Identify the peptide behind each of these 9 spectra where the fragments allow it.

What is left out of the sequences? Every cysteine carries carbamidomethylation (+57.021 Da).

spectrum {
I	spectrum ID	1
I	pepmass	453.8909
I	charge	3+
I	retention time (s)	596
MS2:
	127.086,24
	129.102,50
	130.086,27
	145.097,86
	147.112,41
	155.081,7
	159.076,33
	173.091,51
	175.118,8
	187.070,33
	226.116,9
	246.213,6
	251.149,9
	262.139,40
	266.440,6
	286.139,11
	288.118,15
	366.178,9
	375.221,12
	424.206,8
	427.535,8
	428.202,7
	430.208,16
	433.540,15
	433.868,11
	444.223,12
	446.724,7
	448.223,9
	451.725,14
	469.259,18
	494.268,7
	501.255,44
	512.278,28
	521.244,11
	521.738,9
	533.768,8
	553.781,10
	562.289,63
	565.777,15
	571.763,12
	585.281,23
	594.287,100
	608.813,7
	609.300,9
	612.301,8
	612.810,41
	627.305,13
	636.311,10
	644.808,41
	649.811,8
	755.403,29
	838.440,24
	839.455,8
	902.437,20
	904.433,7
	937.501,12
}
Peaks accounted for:
- y1 +K, 147.112
- y2 +D, 262.139
- y3 +L, 375.221
- y4 +H, 512.278
- y5 +D, 627.305
- y6 +K, 755.403
- y7 +M(ox), 902.437
- y7++, 451.725
- y8++ +V, 501.255
- y9++ +E, 565.777
- y10++ +G, 594.287
- y11++ +T, 644.808
- y11+++, 430.208
- b2 +AT, 173.091
- y1-H2O, 129.102
- y1-NH3, 130.086
- y4-H2O, 494.268
- y5-H2O, 609.300
- y7-CH4SO, 838.440
- y8-CH4SO, 937.501
- y8-CH4SO++, 469.259
- y10-CH4SO++, 562.289
- y10-H2O++, 585.281
- y11-CH4SO++, 612.810
- b2-H2O, 155.081
- a2, 145.097
- int TG, 159.076
- int GE, 187.070
- int HL, 251.149
- int GEV, 286.139
- int TGE, 288.118
- int DHL, 366.178
Interpretation: ATGEVM(ox)KDHLDK - very strong
PTMs: oxidation on M6
Protein: Kynureninase (kynu-1, Q18026)

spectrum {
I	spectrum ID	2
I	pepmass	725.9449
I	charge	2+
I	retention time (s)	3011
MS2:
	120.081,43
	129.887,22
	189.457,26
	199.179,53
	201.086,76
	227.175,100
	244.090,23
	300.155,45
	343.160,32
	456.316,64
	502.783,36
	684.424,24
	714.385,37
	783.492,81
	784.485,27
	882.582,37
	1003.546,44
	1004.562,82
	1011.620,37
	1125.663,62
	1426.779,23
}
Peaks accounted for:
- y4, 456.316
- y6 +VE, 684.424
- y7 +V, 783.492
- y8 +V, 882.582
- y9 +E, 1011.620
- y10 +N, 1125.663
- b2 +IL, 227.175
- a2, 199.179
- int VNE, 343.160
Interpretation: ILVNEVVVEPVIK - very strong
PTMs: none
Protein: Histone acetyltransferase (mys-2, A0A131MAV3)

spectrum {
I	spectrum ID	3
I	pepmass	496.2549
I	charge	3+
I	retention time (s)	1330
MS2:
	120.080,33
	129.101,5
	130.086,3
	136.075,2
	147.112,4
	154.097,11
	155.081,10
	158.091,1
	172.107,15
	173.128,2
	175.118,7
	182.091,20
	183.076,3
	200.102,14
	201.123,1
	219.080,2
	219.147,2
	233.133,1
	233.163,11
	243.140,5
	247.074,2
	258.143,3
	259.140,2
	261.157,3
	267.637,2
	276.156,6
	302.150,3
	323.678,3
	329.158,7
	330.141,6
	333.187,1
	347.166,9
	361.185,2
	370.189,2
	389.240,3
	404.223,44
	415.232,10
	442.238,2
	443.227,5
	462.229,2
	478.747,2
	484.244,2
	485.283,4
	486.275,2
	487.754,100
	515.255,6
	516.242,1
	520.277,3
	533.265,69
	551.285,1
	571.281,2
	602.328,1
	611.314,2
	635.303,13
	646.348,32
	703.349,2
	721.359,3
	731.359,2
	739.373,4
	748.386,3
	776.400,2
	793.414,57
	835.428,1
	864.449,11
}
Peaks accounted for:
- y1 +K, 147.112
- y2 +E, 276.156
- y3 +I, 389.240
- y4 +M, 520.277
- y5 +D, 635.303
- y6 +I, 748.386
- y7 +S, 835.428
- b5, 551.285
- b7 +TS, 739.373
- b7++, 370.189
- b9++ +ID, 484.244
- y1-H2O, 129.101
- y1-NH3, 130.086
- y2-H2O, 258.143
- y6-NH3, 731.359
- b5-NH3++, 267.637
- b7-H2O, 721.359
- b7-H2O++, 361.185
Interpretation: KLHGDTSIDMIEK - strong
PTMs: none
Protein: Proteasome component Ecm29 N-terminal domain-containing protein (ecps-1, Q18983)

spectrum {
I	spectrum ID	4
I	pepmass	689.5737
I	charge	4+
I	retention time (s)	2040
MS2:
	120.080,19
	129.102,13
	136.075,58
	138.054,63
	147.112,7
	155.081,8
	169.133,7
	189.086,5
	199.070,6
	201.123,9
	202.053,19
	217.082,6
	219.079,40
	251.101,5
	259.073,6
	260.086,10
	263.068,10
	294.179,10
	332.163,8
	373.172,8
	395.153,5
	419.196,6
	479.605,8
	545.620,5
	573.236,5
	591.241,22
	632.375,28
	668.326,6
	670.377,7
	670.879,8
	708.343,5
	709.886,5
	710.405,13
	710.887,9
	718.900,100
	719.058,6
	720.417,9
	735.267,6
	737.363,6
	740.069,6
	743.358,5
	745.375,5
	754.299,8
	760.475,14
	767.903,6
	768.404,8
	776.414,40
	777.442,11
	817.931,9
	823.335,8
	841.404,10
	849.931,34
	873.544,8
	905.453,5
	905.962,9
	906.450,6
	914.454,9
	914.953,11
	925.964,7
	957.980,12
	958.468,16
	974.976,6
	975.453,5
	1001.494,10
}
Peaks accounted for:
- y1 +K, 147.112
- y2 +F, 294.179
- y5 +PLQ, 632.375
- y6 +K, 760.475
- y7 +I, 873.544
- y11++, 670.377
- y12++ +P, 718.900
- y12+++, 479.605
- y13++ +D, 776.414
- y14++ +M(ox), 849.931
- y15++ +E, 914.454
- y17++ +SS, 1001.494
- b2 +AM(ox), 219.079
- b3 +L, 332.163
- b4 +S, 419.196
- b6 +GD, 591.241
- b7 +Y, 754.299
- y1-H2O, 129.102
- y13-NH3++, 767.903
- y14-CH4SO++, 817.931
- y15-H2O++, 905.453
- b2-CH4SO, 155.081
- b6-H2O, 573.236
- int SE-CO, 189.086
- int SE-H2O, 199.070
- int LS, 201.123
- int SE, 217.082
- int YS, 251.101
- int SGD, 260.086
- int M(ox)D, 263.068
- int LSGD, 373.172
- imm(F), 120.080
- imm(Y), 136.075
- y11++ M+1, 670.879
- y13-NH3++ M+1, 768.404
- y15-H2O++ M+1, 905.962
- y15++ M+1, 914.953
Interpretation: AM(ox)LSGDYSSEM(ox)DPTNNHIKPLQFK - very strong
PTMs: oxidation on M2 and oxidation on M11
Protein: Ubiquitin carboxyl-terminal hydrolase (usp-5, A0A8D9I6U5)

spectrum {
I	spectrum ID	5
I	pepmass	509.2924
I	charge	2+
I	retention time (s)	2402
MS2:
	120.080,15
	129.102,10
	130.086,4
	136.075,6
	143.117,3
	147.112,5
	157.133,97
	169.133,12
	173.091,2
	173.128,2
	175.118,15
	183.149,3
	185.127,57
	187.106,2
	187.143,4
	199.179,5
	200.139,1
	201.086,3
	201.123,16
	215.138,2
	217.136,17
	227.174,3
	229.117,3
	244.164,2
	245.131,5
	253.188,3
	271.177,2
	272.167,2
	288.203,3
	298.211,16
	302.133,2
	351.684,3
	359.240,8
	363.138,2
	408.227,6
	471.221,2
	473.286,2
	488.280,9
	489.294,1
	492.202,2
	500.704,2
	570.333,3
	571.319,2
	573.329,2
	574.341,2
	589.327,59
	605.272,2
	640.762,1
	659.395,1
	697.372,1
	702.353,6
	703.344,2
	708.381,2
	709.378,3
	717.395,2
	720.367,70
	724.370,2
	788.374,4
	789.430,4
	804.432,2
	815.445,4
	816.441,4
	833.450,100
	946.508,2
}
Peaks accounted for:
- y1 +R, 175.118
- y2 +L, 288.203
- y3 +A, 359.240
- y4 +E, 488.280
- y5 +T, 589.327
- y6 +M, 720.367
- y7 +L, 833.450
- b2 +AI, 185.127
- b3 +L, 298.211
- y2-NH3, 271.177
- y5-H2O, 571.319
- y6-H2O, 702.353
- y6-NH3, 703.344
- y6-H2O++, 351.684
- y7-H2O, 815.445
- y7-H2O++, 408.227
- a2, 157.133
- int EA-CO, 173.091
- int IL-CO, 199.179
- int EA, 201.086
- int LM-CO, 217.136
- int IL, 227.174
- int LM, 245.131
- int TEA, 302.133
Interpretation: AILMTEALR - very strong
PTMs: none
Protein: Replication factor C subunit 3 (rfc-3, Q18547)

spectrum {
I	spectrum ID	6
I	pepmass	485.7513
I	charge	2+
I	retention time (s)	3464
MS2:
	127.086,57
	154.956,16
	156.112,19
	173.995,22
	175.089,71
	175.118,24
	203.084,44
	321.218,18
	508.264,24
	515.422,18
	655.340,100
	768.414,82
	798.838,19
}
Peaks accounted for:
- y1 +R, 175.118
- y3 +FW, 508.264
- y5 +IF, 768.414
- b2 +AM, 203.084
- a2, 175.089
Interpretation: AMIFFWR - very strong
PTMs: none
Protein: Condensin complex subunit capg-1 (capg-1, G5EFJ4)

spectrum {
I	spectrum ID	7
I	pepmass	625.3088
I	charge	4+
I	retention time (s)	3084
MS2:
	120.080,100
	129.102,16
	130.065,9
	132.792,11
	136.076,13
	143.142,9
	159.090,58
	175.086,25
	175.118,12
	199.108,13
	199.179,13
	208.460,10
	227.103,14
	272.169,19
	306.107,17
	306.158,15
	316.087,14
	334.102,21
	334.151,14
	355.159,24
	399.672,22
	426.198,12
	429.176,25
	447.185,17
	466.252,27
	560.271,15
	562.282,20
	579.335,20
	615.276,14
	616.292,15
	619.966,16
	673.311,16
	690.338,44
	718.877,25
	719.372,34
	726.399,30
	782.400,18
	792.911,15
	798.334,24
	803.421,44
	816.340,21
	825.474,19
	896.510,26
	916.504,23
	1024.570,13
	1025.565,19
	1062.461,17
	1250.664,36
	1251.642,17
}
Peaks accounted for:
- y1 +R, 175.118
- y2 +P, 272.169
- y4 +GH, 466.252
- y5 +L, 579.335
- y6 +F, 726.399
- y7 +V, 825.474
- y8 +A, 896.510
- y9 +Q, 1024.570
- y11 +PE, 1250.664
- y12++ +W, 718.877
- b6, 615.276
- b8 +NS, 816.340
- b12++, 673.311
- b8-H2O, 798.334
- b8-H2O++, 399.672
- int PE-CO, 199.108
- int PE, 227.103
- int PEQ, 355.159
- int PEQA, 426.198
- imm(F), 120.080
- imm(W), 159.090
Interpretation: KNDDAANSVFWPEQAVFLGHPR - very strong
PTMs: none
Protein: Glutamate--cysteine ligase (gcs-1, Q20117)

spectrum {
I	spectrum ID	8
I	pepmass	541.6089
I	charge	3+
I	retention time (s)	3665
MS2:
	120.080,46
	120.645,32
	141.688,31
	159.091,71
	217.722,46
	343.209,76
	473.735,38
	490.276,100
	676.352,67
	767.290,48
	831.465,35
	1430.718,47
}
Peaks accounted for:
- y3 +PAR, 343.209
- y4 +F, 490.276
- y5 +W, 676.352
- y8-NH3++, 473.735
- b13-H2O, 1430.718
- imm(F), 120.080
- imm(W), 159.091
Interpretation: FNPITSGVMWFPAR - weak

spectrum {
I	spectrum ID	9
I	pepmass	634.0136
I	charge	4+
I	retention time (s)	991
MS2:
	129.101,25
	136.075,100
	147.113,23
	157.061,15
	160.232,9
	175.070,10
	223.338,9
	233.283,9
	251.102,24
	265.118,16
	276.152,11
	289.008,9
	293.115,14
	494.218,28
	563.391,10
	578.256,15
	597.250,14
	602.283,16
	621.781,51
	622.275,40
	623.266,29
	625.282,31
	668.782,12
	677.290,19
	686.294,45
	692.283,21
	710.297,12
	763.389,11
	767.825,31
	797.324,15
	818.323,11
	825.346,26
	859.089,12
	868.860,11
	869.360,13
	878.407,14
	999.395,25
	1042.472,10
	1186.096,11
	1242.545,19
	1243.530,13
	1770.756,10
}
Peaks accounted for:
- y1 +K, 147.113
- y2 +E, 276.152
- y6, 763.389
- y7 +D, 878.407
- y9++ +NY, 578.256
- y10 +S, 1242.545
- y10++, 621.781
- y11++ +E, 686.294
- y12++ +Y, 767.825
- y13++ +D, 825.346
- y14++ +S, 868.860
- b4, 494.218
- b5 +E, 623.266
- b6 +S, 710.297
- b7 +S, 797.324
- b9 +SD, 999.395
- y1-H2O, 129.101
- y11-H2O++, 677.290
- b6-H2O, 692.283
- int SS-H2O, 157.061
- int SS, 175.070
- imm(Y), 136.075
- y14++ M+1, 869.360
Interpretation: KSDYESSSDYESNYDEKETEK - very strong
PTMs: none

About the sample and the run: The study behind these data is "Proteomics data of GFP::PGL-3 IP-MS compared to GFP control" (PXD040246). Species: Caenorhabditis elegans. Experimental condition: material: embryos; treatment: heat stress (26 °C); extract: GFP-Trap immunoprecipitation. The peptides come from proteins digested with trypsin. For these measurements the instrument was Orbitrap Exploris 480 and fragmentation was done by HCD.